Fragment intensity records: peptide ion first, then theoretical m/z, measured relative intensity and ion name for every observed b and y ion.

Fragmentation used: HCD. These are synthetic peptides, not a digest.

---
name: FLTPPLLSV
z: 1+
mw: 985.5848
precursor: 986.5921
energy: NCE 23
MZ: [261.160, 362.207, 459.260, 528.339, 556.313, 625.392, 669.397, 726.440, 782.481, 839.524, 869.513]
intensity: [3, 4, 5, 15, 7, 999, 80, 173, 313, 2, 80]
ion: ["b2", "b3", "b4", "y5", "b5", "y6", "b6", "y7", "b7", "y8", "b8"]

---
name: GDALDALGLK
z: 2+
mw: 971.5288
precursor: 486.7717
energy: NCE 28
MZ: [147.113, 173.056, 244.093, 260.197, 317.218, 357.177, 365.229, 400.747, 430.302, 458.261, 472.204, 501.340, 543.241, 616.366, 656.325, 713.346, 729.451, 800.488, 826.430, 915.515]
intensity: [43, 153, 313, 26, 109, 68, 33, 25, 60, 4, 8, 158, 9, 999, 6, 6, 445, 285, 2, 3]
ion: ["y1", "b2", "b3", "y2", "y3", "b4", "y7^2+", "y8^2+", "y4", "y9^2+", "b5", "y5", "b6", "y6", "b7", "b8", "y7", "y8", "b9", "y9"]

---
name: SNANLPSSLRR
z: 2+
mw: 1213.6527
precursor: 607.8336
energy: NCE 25
MZ: [175.119, 202.082, 273.119, 358.214, 387.162, 414.756, 471.778, 500.246, 507.296, 564.318, 618.368, 715.421, 1040.548]
intensity: [551, 220, 130, 328, 428, 247, 132, 639, 327, 78, 61, 999, 471]
ion: ["y1", "b2", "b3", "y6^2+", "b4", "y7^2+", "y8^2+", "b5", "y9^2+", "y10^2+", "y5", "y6", "b10"]

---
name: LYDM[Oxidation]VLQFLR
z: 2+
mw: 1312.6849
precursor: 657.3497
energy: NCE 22
MZ: [175.119, 277.155, 288.203, 392.182, 435.271, 461.763, 519.276, 539.217, 563.330, 600.808, 638.285, 676.414, 751.370, 775.482, 879.428, 922.518, 1026.496, 1037.545, 1139.581, 1200.608]
intensity: [420, 588, 261, 269, 611, 44, 480, 237, 799, 491, 490, 999, 255, 323, 183, 213, 99, 996, 130, 81]
ion: ["y1", "b2", "y2", "b3", "y3", "y7^2+", "y8^2+", "b4", "y4", "y9^2+", "b5", "y5", "b6", "y6", "b7", "y7", "b8", "y8", "b9", "y9"]